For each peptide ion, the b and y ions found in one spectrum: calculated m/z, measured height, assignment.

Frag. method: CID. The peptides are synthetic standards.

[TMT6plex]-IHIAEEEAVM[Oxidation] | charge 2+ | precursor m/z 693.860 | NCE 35
265.122, 40 "y2+"
336.159, 20 "y3+"
343.254, 10 "b1+"
461.763, 40 "b6++"
465.201, 10 "y4+"
480.313, 10 "b2+"
526.285, 160 "b7++"
561.803, 1000 "b8++"
593.397, 30 "b3+"
594.244, 20 "y5+"
611.337, 300 "b9++"
664.434, 40 "b4+"
793.477, 30 "b5+"
794.324, 20 "y7+"
922.520, 40 "b6+"
1051.562, 60 "b7+"
1122.599, 110 "b8+"
1221.668, 70 "b9+"

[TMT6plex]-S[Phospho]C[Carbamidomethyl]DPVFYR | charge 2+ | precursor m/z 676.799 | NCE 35
338.182, 70 "y2+"
397.169, 140 "b1+"
398.703, 10 "y6++"
478.718, 10 "y7++"
485.251, 160 "y3+"
557.199, 70 "b2+"
584.319, 40 "y4+"
681.372, 1000 "y5+"
769.279, 20 "b4+"
796.399, 40 "y6+"
868.347, 170 "b5+"
956.429, 170 "y7+"
1015.416, 100 "b6+"
1178.479, 90 "b7+"

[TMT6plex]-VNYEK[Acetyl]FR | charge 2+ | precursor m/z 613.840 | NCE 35
175.119, 60 "y1+"
322.187, 50 "y2+"
329.239, 390 "b1+"
392.703, 10 "y5++"
443.282, 280 "b2+"
453.250, 80 "b5++"
492.293, 710 "y3+"
526.784, 20 "b6++"
606.345, 260 "b3+"
621.336, 90 "y4+"
735.387, 1000 "b4+"
784.399, 240 "y5+"
898.442, 850 "y6+"
905.493, 840 "b5+"
1052.561, 490 "b6+"

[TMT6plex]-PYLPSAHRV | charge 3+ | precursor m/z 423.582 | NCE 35
206.127, 20 "y3++"
241.645, 30 "y4++"
274.187, 40 "y2+"
285.161, 10 "y5++"
327.223, 10 "b1+"
333.688, 1000 "y6++"
390.230, 490 "y7++"
411.246, 180 "y3+"
471.761, 10 "y8++"
482.283, 170 "y4+"
490.286, 580 "b2+"
498.279, 20 "b7++"
569.315, 260 "y5+"
576.330, 40 "b8++"
603.370, 980 "b3+"
666.368, 350 "y6+"
787.455, 20 "b5+"

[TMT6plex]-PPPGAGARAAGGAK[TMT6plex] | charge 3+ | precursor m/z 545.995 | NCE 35
188.642, 40 "y1++"
252.671, 10 "y3++"
316.700, 20 "y5++"
327.223, 30 "b1+"
352.219, 20 "y6++"
376.276, 270 "y1+"
424.276, 20 "b2+"
430.269, 50 "y7++"
447.313, 90 "y2+"
465.788, 40 "y8++"
467.277, 170 "b8++"
494.298, 250 "y9++"
502.796, 90 "b9++"
504.334, 220 "y3+"
521.328, 90 "b3+"
529.817, 270 "y10++"
538.314, 90 "b10++"
558.328, 30 "y11++"
561.356, 290 "y4+"
566.825, 60 "b11++"
578.350, 150 "b4+"
595.336, 60 "b12++"
606.854, 250 "y12++"
630.854, 60 "b13++"
632.393, 180 "y5+"
649.387, 120 "b5+"
655.381, 1000 "y13++"
703.430, 940 "y6+"
706.409, 110 "b6+"
777.446, 60 "b7+"
933.547, 10 "b8+"
987.590, 20 "y9+"
1058.627, 10 "y10+"
1212.701, 30 "y12+"
1309.754, 50 "y13+"

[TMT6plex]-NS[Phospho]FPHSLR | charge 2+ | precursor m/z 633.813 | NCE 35
288.203, 70 "y2+"
344.213, 150 "b1+"
375.235, 100 "y3+"
446.699, 90 "b5++"
462.210, 10 "y7++"
490.215, 30 "b6++"
511.211, 240 "b2+"
512.294, 100 "y4+"
546.758, 40 "b7++"
609.347, 870 "y5+"
658.280, 30 "b3+"
755.333, 20 "b4+"
756.415, 1000 "y6+"
892.392, 110 "b5+"
923.414, 40 "y7+"
979.424, 30 "b6+"
1092.508, 40 "b7+"